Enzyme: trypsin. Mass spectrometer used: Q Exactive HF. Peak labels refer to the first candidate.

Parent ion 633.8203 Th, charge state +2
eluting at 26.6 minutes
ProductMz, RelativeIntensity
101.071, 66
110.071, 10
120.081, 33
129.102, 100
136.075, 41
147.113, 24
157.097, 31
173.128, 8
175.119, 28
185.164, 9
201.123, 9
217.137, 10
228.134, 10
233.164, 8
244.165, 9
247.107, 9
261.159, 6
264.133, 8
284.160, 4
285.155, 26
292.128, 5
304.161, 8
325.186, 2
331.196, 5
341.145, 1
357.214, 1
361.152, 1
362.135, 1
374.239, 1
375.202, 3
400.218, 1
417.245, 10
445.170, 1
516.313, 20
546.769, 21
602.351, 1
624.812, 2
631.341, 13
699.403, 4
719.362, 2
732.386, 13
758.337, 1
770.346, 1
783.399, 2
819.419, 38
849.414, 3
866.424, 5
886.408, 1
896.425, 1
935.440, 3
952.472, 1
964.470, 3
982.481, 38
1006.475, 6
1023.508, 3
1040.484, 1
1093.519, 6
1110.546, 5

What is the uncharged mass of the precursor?
1265.626 Da [(m/z − 1.00728) × 2].

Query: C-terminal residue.
Arginine, written R.

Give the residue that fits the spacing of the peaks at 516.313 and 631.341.
They sit 115.028 apart, and that matches aspartate (D) (residue mass 115.027).

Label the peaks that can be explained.
y1 at 175.119, y2 at 304.161, y3 at 417.245, y4 at 516.313, y5 at 631.341, y6 at 732.386, y7 at 819.419, y8 at 982.481, y9 at 1110.546, b2 at 157.097, b3 at 285.155, y3-NH3 at 400.218, y8-H2O at 964.470, y9-NH3 at 1093.519, y9-H2O++ at 546.769, a2 at 129.102, precursor-H2O++ at 624.812, int(VQ) at 228.134, int(QY-CO) at 264.133, int(QY) at 292.128, Imm-Q at 101.071, Imm-Y at 136.075

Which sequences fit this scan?
GVQYSTDVIER
Match confidence: near certain, 99%

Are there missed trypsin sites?
No, none.

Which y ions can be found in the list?
y1, y2, y3, y4, y5, y6, y7, y8 and y9.

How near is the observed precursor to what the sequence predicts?
The expected m/z is 633.8199, making the error +0.7 ppm.

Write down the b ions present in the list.
b2 and b3.